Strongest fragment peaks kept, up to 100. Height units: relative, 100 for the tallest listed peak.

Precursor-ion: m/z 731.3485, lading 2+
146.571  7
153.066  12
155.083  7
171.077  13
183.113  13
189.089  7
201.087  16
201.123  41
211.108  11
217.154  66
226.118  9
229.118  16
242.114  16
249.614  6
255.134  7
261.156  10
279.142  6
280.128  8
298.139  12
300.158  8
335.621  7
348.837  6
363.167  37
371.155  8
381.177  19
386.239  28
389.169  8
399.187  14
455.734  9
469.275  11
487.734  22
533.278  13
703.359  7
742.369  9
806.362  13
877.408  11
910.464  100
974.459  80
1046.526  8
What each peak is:
ion	m/z
y10-64	910.464
y10	974.459
a2	201.123
y4	386.239
y10(2+)	487.734
b2	229.118
b4-18	399.187
y5	533.278
b3-18	298.139
y9	877.408
b2-18	211.108
y5-64	469.275
y8-64	742.369
y10-64(2+)	455.734
internal PAG	226.118
Peptide: EVSTAPAGTDM(ox)PAAK
Estimated confidence: 90%
Formula: C60H100N16O24S
Calculated mass: 1460.6817 Da
Protein match: Polycomb protein EED (EED, O75530)
Position in protein: 5-19
Species: Homo sapiens
Order not shown by the fragments: E1-V2, S3-A5, A7-D10, P12-K15

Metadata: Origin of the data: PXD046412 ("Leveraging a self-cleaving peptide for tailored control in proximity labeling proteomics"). The biological material was derived from Homo sapiens. Recorded for this sample: material: cells; extract: streptavidin pull-down of biotinylated proteins. Peptides were generated by digestion with trypsin. The peptides were measured on Q Exactive HF. Multiply charged fragments may be listed at their singly charged m/z, since the data were charge-deconvoluted.